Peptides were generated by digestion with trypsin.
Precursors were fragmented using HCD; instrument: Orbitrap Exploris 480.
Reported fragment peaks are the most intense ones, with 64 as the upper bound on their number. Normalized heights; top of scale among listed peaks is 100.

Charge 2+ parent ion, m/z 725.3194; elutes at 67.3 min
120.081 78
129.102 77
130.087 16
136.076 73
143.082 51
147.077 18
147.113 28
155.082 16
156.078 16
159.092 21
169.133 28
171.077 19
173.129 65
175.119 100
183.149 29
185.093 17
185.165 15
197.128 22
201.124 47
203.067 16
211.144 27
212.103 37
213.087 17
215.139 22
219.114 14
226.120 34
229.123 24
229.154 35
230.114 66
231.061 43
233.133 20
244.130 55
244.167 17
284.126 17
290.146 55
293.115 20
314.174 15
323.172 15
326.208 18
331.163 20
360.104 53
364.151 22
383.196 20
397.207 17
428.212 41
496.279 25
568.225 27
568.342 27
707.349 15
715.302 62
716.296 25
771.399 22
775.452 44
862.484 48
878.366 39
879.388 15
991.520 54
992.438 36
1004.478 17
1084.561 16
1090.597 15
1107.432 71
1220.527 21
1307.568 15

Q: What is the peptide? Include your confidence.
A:
#1 AASLDNYFYDDR	near certain, 99%

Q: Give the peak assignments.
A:
| m/z | ion |
|---|---|
| 175.119 | y1 |
| 290.146 | y2 |
| 568.225 | y4 |
| 715.302 | y5 |
| 878.366 | y6 |
| 1107.432 | y8 |
| 1220.527 | y9 |
| 1307.568 | y10 |
| 143.082 | b2 |
| 230.114 | b3 |
| 212.103 | b3-H2O |
| 120.081 | F immonium |
| 136.076 | Y immonium |